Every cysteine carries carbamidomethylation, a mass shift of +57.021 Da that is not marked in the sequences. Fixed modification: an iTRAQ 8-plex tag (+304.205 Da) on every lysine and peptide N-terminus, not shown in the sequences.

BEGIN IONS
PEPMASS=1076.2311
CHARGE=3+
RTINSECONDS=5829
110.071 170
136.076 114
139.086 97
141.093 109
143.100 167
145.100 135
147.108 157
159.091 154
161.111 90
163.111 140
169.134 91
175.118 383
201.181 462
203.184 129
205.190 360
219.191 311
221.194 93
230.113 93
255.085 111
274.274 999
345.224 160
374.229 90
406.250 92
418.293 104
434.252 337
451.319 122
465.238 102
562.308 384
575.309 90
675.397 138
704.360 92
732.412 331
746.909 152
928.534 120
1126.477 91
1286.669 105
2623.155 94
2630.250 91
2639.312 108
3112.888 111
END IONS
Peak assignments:
b2: 562.31
y1: 175.12
b1: 434.25
b4: 732.41
y3: 345.22
Imm-W: 159.09
y10²⁺: 746.91
b3: 675.40
b6: 928.53
b9: 1286.67
a1: 406.25
y6: 704.36
y5: 575.31
Peptide candidates:
  EQLGPVTQEFWDNLEKETEGLR (99%)
Formula: C129[13C]14H224N36[15N]2O46; Bonds covered: 11 of 21; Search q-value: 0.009; Protein match: Apolipoprotein A-I (APOA1, P02647); Precursor neutral mass: 3225.671 Da

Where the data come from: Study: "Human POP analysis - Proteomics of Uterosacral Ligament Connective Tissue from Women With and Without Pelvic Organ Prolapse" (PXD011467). Sample species: Homo sapiens. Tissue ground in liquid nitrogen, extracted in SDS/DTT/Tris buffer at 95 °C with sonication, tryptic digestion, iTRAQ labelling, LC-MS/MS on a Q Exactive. Experimental condition: material: uterosacral ligament connective tissue. The protein sample was treated with trypsin for digestion. The measurements were made on Q Exactive.